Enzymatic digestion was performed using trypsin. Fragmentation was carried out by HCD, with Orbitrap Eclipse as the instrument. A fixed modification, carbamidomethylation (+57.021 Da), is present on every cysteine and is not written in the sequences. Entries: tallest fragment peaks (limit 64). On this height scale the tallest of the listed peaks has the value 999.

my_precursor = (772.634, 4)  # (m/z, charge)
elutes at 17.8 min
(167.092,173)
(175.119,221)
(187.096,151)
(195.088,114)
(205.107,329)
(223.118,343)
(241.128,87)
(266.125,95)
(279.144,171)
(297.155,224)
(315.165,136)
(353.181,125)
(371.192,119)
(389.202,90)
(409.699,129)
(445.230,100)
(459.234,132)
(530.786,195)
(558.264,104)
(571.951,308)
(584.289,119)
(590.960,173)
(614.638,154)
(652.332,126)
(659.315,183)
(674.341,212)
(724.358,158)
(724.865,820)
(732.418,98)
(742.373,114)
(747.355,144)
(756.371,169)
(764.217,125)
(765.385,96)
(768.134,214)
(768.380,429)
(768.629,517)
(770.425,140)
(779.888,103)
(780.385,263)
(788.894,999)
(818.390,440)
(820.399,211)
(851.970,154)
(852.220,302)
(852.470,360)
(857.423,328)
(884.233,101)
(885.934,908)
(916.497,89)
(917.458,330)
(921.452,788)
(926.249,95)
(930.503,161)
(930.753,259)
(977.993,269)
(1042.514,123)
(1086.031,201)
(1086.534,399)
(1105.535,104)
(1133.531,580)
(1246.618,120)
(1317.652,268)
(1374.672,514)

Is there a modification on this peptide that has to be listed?
Nope.

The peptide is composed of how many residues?
The peptide has 29 residues.

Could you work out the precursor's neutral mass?
Neutral mass: 3086.507 Da; formula: (m/z − 1.00728) × 4.

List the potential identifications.
1. NNRQAYAVSELAGHQTSAESWGTGRAVAR | high

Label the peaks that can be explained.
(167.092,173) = GH-CO internal
(175.119,221) = y1+
(187.096,151) = unknown
(195.088,114) = GH internal
(205.107,329) = unknown
(223.118,343) = unknown
(241.128,87) = unknown
(266.125,95) = HQ internal
(279.144,171) = unknown
(297.155,224) = unknown
(315.165,136) = unknown
(353.181,125) = unknown
(371.192,119) = ELAG internal
(389.202,90) = unknown
(409.699,129) = b7++
(445.230,100) = unknown
(459.234,132) = b8++
(530.786,195) = y10++
(558.264,104) = b10-H2O++
(571.951,308) = y16+++
(584.289,119) = b5+
(590.960,173) = y17+++
(614.638,154) = y18+++
(652.332,126) = y19+++
(659.315,183) = unknown
(674.341,212) = y13++
(724.358,158) = y21+++
(724.865,820) = y14++
(732.418,98) = unknown
(742.373,114) = unknown
(747.355,144) = b6+
(756.371,169) = b14++
(764.217,125) = unknown
(765.385,96) = unknown
(768.134,214) = parent-H2O++++
(768.380,429) = parent-NH3++++
(768.629,517) = parent-NH3++++ 13C
(770.425,140) = y8-NH3+
(779.888,103) = y15-H2O++
(780.385,263) = y15-NH3++
(788.894,999) = y15++
(818.390,440) = b7+
(820.399,211) = b15++
(851.970,154) = unknown
(852.220,302) = unknown
(852.470,360) = unknown
(857.423,328) = y16++
(884.233,101) = unknown
(885.934,908) = y17++
(916.497,89) = unknown
(917.458,330) = b8+
(921.452,788) = y18++
(926.249,95) = unknown
(930.503,161) = unknown
(930.753,259) = unknown
(977.993,269) = y19++
(1042.514,123) = y20++
(1086.031,201) = y21++
(1086.534,399) = y21++ 13C
(1105.535,104) = a10+
(1133.531,580) = b10+
(1246.618,120) = b11+
(1317.652,268) = b12+
(1374.672,514) = b13+